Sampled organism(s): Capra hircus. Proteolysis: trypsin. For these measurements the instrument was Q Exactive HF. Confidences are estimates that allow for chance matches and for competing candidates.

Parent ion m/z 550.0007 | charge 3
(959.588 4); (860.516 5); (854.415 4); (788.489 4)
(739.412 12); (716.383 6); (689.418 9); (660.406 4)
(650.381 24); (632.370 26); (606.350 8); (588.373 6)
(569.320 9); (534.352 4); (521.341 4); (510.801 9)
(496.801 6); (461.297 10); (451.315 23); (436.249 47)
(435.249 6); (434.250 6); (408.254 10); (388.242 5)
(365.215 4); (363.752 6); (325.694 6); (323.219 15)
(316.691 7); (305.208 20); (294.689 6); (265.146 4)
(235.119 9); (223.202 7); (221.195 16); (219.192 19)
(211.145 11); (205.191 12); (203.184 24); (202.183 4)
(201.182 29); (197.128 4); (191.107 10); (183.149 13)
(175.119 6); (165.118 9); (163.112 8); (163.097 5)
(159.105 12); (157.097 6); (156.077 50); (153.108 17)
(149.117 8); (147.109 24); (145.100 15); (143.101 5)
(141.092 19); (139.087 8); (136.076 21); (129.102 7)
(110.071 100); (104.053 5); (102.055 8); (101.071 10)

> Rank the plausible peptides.
(+304.21)-MITPLVTK(+304.21)H (highly likely)

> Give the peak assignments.
- 104.053: immonium M
- 110.071: immonium H
- 156.077: y1
- 294.689: y2^2
- 305.208: whole tag
- 408.254: a1
- 436.249: b1
- 521.341: a2
- 588.373: y2
- 632.370: b3-H2O
- 650.381: b3
- 689.418: y3
- 788.489: y4
- 860.516: b5
- 959.588: b6

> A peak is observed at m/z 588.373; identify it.
The ion y2 accounts for m/z 588.373: the last 2 residues (KH), charge 1+.